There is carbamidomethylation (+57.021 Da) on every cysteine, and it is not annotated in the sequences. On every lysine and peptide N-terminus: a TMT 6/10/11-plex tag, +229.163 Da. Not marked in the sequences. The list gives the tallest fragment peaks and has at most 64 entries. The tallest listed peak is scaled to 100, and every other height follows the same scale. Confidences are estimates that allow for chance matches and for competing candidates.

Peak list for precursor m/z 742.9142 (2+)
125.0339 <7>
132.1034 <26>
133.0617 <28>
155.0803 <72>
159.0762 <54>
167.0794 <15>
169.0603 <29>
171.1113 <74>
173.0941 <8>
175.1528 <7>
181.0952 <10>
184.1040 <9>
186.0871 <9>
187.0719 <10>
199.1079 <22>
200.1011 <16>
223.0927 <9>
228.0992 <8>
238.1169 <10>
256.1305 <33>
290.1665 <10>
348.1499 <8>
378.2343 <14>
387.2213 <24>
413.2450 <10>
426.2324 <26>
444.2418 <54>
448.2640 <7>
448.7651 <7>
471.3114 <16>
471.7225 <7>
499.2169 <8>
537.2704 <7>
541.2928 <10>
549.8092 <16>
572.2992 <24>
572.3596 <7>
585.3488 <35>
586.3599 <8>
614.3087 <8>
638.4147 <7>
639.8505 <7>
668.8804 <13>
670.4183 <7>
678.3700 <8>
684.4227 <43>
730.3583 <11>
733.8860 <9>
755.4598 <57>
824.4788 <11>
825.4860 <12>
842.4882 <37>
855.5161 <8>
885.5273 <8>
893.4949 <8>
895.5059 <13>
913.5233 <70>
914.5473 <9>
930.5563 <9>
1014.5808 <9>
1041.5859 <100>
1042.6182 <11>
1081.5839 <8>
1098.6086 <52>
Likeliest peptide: LGANVASAQGPTGL (prob. 99%)
Formula: C61[13C]4H110N17[15N]O21
Calculated monoisotopic mass: 1483.8197 Da
Bonds covered: 10 of 13
Measured neutral mass: 1483.814 Da
Termini: one end was not made by the enzyme
Order taken from the database: L1-A3, T12-G13
Fragment matches: 1041.5859 b9, 171.1113 y2-H2O, 155.0803 internal-GP, 913.5233 b8, 755.4598 b6, 444.2418 y5, 159.0762 internal-AS, 1098.6086 b10, 684.4227 b5, 842.4882 b7, 585.3488 b4, 132.1034 y1, 426.2324 y5-H2O, 387.2213 y4, 572.2992 y6, 199.1079 internal-PT, 200.1011 internal-AQ, 471.3114 b3, 895.5059 b8-H2O, 824.4788 b7-H2O, 730.3583 y8, 181.0952 internal-PT-H2O, 290.1665 y3, 186.0871 internal-AN, 1081.5839 b10-NH3, 885.5273 a8

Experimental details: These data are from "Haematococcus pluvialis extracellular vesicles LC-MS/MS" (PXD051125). Experimental condition: organism: Haematococcus pluvialis; material: extracellular vesicles from culture medium; treatment: high light (350 µmol/m2/s) and sodium acetate (45 mM) stress; extract: exosome protein extraction kit, tryptic peptides; method: TMT labelling, HPLC fractionation, LC-MS/MS. Proteins were cut into peptides with trypsin.